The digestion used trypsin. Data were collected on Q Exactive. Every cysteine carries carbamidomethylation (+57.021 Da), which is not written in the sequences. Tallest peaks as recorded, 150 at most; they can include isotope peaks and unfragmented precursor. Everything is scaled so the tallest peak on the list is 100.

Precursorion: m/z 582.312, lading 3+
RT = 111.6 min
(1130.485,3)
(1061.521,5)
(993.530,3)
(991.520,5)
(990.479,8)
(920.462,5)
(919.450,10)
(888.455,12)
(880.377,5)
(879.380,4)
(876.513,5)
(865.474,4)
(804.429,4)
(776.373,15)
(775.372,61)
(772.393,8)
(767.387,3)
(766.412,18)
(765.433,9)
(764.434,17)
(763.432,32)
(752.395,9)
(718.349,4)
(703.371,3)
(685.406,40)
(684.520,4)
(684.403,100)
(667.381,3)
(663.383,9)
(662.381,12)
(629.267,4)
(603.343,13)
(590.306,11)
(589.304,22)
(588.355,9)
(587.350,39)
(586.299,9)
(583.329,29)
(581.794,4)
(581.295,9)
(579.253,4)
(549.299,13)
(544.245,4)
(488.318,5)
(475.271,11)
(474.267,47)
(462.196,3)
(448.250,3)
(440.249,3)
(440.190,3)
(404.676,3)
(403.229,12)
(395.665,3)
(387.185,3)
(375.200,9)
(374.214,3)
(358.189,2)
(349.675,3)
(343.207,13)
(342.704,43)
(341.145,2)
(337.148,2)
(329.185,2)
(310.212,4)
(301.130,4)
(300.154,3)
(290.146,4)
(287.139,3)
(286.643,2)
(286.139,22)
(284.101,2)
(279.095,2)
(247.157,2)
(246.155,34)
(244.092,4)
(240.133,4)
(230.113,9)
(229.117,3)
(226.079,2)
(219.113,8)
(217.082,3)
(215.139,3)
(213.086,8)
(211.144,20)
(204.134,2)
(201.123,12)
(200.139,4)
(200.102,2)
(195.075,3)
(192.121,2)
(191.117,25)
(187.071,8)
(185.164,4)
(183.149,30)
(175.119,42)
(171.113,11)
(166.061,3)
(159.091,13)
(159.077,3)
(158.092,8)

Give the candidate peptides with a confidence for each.
* AFNEKLTDAAPLVEAR (99%)

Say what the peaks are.
158.092  y1-17
159.077  internal DA-28
175.119  y1
183.149  internal PL-28
187.071  internal DA
191.117  a2
192.121  a2 M+1
201.123  internal VE-28
211.144  internal PL
215.139  internal LT
217.082  internal TD
219.113  b2
226.079  internal NE-18
229.117  internal VE
240.133  internal AAP
244.092  internal NE
246.155  y2
247.157  y2 M+1
300.154  internal VEA
310.212  internal PLV
342.704  y6^2+
343.207  y6^2+ M+1
375.200  y3
462.196  b4
474.267  y4
475.271  y4 M+1
587.350  y5
588.355  y5 M+1
667.381  y6-17
684.403  y6
685.406  y6 M+1
703.371  b6
804.429  b7
919.450  b8
990.479  b9
1061.521  b10

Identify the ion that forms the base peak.
At m/z 684.403: y6, corresponding to the last 6 residues (PLVEAR), charge 1+.